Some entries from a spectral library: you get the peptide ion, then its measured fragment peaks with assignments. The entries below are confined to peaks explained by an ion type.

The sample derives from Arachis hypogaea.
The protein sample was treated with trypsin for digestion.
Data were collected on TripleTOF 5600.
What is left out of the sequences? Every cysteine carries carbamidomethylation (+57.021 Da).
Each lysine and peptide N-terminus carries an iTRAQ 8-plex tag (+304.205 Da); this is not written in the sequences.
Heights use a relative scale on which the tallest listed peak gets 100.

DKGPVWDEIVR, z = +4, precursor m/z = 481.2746
159.091 [87] = Imm-W
175.120 [73] = y1
305.210 [48] = cleaved tag
387.278 [45] = y3
420.243 [31] = b1
446.275 [11] = b3-H2O++
516.305 [71] = y4
614.315 [9] = y5-NH3
631.340 [58] = y5
632.336 [14] = y5 isotope
799.402 [9] = y6-H2O
817.418 [70] = y6
852.544 [27] = b2
909.543 [100] = b3
1006.605 [24] = b4
1105.709 [20] = b5
Conf.: 99%

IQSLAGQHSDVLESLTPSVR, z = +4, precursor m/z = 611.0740
110.071 [31] = Imm-H
157.097 [8] = internal-PS-CO
158.092 [8] = y1-NH3
159.112 [8] = internal-SV-CO
167.081 [5] = internal-PS-H2O
175.119 [26] = y1
185.091 [7] = internal-PS
187.107 [6] = internal-SV
215.142 [7] = internal-LT
225.097 [8] = internal-HS
257.159 [6] = y2-NH3
266.148 [6] = internal-PSV-H2O
284.163 [9] = internal-PSV
305.211 [17] = cleaved tag
340.125 [14] = internal-HSD
361.222 [18] = y3
390.298 [7] = a1
418.294 [52] = b1
439.198 [7] = internal-HSDV
441.246 [24] = y4-NH3
458.271 [100] = y4
546.351 [16] = b2
559.324 [39] = y5
613.843 [6] = b9++
615.370 [12] = b3-H2O
633.388 [17] = b3
720.908 [11] = b11++
728.461 [10] = b4-H2O
746.466 [21] = b4
759.422 [22] = y7
817.500 [13] = b5
874.537 [7] = b6
888.473 [9] = y8
1002.572 [21] = b7
1139.637 [9] = b8
1323.680 [13] = b10-H2O
1341.703 [74] = b10
1412.774 [15] = a11
1440.750 [27] = b11
1751.943 [9] = b14-H2O
Conf.: 99%

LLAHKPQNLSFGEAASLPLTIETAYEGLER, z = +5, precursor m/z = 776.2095
136.075 [29] = Imm-Y
175.119 [68] = y1
340.163 [32] = internal-PQN
350.133 [31] = internal-YEG
418.299 [97] = b1
453.243 [28] = internal-PQNL
474.269 [42] = y4
586.408 [25] = b5++
602.408 [75] = b3
603.307 [55] = y5
739.474 [29] = b4
766.375 [100] = y6
837.391 [58] = y7
837.433 [29] = y15-H2O++
938.458 [32] = y8
1022.588 [26] = b13++
1049.472 [37] = y9-H2O
1067.524 [86] = y9
1093.632 [25] = b15++
1171.754 [67] = b5
1281.622 [43] = y11
1624.018 [24] = b9
1711.046 [24] = b10
2044.224 [44] = b13
2115.212 [68] = b14
2186.280 [28] = b15
Conf.: 99%

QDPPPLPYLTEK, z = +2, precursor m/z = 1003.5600
305.208 [3] = cleaved tag
405.247 [3] = internal-PPPL
433.268 [24] = b1
451.317 [8] = y1
530.286 [4] = b2-H2O
548.295 [100] = b2
580.368 [3] = y2
645.345 [3] = b3
681.382 [3] = y9++
681.427 [6] = y3
778.455 [5] = y11-H2O++
952.544 [9] = b6
995.042 [3] = precursor-NH3++
1054.616 [13] = y6
1264.748 [5] = y8
1265.732 [3] = y8 isotope
1325.752 [3] = b9
1361.783 [8] = y9
1440.860 [3] = y10-H2O
1458.852 [8] = y10
Conf.: 99%